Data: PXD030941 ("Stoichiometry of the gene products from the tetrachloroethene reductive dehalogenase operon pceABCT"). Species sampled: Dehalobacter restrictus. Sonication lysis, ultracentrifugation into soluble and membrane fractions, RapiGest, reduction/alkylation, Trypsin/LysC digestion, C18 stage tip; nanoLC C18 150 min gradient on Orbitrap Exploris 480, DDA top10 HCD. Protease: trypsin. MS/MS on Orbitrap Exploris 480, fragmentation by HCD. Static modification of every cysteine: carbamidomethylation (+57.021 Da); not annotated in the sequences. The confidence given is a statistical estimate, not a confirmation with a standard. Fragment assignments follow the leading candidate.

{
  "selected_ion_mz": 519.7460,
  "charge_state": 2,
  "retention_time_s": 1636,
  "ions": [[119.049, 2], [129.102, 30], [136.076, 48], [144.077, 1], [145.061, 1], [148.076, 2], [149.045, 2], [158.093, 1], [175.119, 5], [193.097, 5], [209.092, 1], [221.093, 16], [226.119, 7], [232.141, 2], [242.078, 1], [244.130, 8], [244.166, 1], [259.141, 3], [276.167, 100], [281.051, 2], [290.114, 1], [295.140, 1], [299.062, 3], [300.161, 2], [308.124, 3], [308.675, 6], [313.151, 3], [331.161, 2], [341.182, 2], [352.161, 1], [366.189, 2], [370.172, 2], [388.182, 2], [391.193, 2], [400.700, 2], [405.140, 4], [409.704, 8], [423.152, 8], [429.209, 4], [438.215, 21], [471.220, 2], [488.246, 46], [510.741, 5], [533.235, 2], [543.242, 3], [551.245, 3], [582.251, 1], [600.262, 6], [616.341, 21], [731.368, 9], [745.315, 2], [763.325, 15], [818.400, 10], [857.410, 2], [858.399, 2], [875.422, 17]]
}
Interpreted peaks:
mz,ion
175.119,y1 +R
276.167,y2 +T
391.193,y3 +D
488.246,y4 +P
616.341,y5 +K
308.675,y5^2
731.368,y6 +D
366.189,y6^2
818.400,y7 +S
409.704,y7^2
875.422,y8 +G
438.215,y8^2
221.093,b2 +YG
308.124,b3 +S
423.152,b4 +D
551.245,b5 +K
763.325,b7 +PD
158.093,y1-17
259.141,y2-17
471.220,y4-17
300.161,y5-17^2
400.700,y7-18^2
857.410,y8-18
858.399,y8-17
429.209,y8-18^2
290.114,b3-18
405.140,b4-18
533.235,b5-18
745.315,b7-18
193.097,a2
510.741,precursor-18^2
145.061,internal GS
244.130,internal DK
313.151,internal SDK-18
331.161,internal SDK
341.182,internal DKP
388.182,internal GSDK
136.076,imm(Y)
First choice: YGSDKPDTR (99%)
Chemical formula: C43H67N13O17
Precursor mass error: -0.3 ppm
Explained intensity: 85%
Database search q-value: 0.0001
Source protein: Aspartate--tRNA(Asp/Asn) ligase (aspS, A0A857DHC8)
Location: 285-293
Neutral mass: 1037.477 Da
Stretches of unproven order: none